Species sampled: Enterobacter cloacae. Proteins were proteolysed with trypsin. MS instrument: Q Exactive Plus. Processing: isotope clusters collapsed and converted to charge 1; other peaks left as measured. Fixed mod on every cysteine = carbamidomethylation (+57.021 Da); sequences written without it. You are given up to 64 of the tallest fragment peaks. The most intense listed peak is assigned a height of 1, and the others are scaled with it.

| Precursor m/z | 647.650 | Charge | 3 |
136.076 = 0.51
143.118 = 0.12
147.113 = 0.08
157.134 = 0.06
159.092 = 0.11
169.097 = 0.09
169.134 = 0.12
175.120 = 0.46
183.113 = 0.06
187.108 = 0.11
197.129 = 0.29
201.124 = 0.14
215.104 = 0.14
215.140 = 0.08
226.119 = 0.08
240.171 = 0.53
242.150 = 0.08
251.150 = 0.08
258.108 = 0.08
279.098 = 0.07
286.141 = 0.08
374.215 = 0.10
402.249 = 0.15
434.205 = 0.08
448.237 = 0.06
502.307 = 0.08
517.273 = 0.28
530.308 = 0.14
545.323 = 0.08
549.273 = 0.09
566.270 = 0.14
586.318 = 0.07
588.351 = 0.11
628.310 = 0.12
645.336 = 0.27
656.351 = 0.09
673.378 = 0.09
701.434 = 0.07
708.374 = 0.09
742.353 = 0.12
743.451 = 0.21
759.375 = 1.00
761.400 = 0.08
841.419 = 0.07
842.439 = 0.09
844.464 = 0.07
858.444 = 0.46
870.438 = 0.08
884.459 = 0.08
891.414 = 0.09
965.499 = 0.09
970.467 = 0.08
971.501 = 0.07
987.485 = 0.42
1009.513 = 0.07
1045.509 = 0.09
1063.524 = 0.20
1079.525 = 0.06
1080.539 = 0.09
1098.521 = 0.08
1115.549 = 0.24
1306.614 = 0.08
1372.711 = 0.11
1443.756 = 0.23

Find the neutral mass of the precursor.
In daltons, 1939.928, from (m/z − 1.00728) × 3.

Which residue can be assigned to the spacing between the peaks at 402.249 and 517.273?
A residue mass of 115.027, that of aspartate (D), matches the observed gap of 115.024.

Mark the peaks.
[(175.120, "y1 +R"), (402.249, "y3 +QV"), (517.273, "y4 +D"), (645.336, "y5 +Q"), (759.375, "y6 +N"), (858.444, "y7 +V"), (987.485, "y8 +E"), (1115.549, "y9 +Q"), (215.104, "b2 +VD"), (628.310, "y5-17"), (742.353, "y6-17"), (841.419, "y7-17"), (970.467, "y8-17"), (1098.521, "y9-17"), (549.273, "y9-18^2"), (187.108, "a2"), (242.150, "internal LQ"), (258.108, "internal QE"), (279.098, "internal DY"), (136.076, "immonium Y")]

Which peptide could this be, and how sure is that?
VDYSTFLQEVNQDQVR [99%]